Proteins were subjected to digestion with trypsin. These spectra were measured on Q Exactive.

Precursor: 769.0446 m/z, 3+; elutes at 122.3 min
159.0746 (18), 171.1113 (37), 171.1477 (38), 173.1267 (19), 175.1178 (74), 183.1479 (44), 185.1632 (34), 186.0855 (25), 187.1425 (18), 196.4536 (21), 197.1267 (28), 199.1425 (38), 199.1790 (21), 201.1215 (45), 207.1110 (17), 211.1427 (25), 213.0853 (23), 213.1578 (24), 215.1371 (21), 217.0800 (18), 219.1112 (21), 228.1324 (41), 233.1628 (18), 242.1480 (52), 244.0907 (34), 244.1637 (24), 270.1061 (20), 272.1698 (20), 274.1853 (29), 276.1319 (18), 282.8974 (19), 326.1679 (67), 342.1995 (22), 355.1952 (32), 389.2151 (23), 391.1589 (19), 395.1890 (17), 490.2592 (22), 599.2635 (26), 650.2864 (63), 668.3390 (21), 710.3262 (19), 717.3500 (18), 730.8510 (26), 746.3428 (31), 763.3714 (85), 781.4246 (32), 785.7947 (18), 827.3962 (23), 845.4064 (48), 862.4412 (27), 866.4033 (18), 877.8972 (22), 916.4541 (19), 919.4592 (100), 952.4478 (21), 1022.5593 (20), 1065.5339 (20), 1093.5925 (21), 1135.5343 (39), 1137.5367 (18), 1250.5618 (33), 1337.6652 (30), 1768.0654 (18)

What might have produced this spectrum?
QVFQDAGVPLDSEGVLC[Carbamidomethyl]SEVR [confident]

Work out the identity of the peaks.
919.4592 -> y8; 763.3714 -> y6; 175.1178 -> y1; 326.1679 -> internal-PLD; 650.2864 -> y5; 845.4064 -> b8; 228.1324 -> b2; 1135.5343 -> y10; 244.0907 -> internal-DAG; 1250.5618 -> y11; 746.3428 -> b7; 274.1853 -> y2; 862.4412 -> y7; 730.8510 -> y13(2+); 599.2635 -> internal-PLDSEG; 827.3962 -> b8-18; 490.2592 -> y4; 391.1589 -> internal-FQD

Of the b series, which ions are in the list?
b2, b7 and b8.